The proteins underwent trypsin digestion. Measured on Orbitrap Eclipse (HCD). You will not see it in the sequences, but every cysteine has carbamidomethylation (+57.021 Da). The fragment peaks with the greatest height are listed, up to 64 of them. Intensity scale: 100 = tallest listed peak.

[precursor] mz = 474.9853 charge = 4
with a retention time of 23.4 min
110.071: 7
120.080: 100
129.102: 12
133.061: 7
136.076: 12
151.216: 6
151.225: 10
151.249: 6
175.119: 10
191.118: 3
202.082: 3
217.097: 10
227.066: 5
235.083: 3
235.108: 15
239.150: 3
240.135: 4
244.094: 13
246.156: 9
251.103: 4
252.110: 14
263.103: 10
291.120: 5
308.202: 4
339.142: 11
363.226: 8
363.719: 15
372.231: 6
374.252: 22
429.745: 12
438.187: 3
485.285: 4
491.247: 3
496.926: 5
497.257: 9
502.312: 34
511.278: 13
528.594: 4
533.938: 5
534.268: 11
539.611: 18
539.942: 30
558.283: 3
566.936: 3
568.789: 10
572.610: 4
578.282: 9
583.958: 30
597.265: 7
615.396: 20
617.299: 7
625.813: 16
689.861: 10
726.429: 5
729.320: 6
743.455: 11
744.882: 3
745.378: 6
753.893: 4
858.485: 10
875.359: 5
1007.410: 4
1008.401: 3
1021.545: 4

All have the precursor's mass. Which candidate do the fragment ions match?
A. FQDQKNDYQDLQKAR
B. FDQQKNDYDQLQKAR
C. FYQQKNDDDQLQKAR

Answer: B
How many b and y ions does each candidate match? 15 for A, 18 for B and 11 for C.

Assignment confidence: almost certain, 99%
Interpreted peaks:
120.080 → immonium F
136.076 → immonium Y
175.119 → y1
235.108 → a2
244.094 → int. DQ
246.156 → y2
263.103 → b2
308.202 → y5++
363.719 → y6-NH3++
372.231 → y6++
374.252 → y3
429.745 → y7++
485.285 → y4-NH3
502.312 → y4
511.278 → y8++
568.789 → y9++
583.958 → y14+++
615.396 → y5
617.299 → y10-NH3++
625.813 → y10++
689.861 → y11++
726.429 → y6-NH3
743.455 → y6
744.882 → y12-H2O++
745.378 → y12-NH3++
753.893 → y12++
858.485 → y7
1021.545 → y8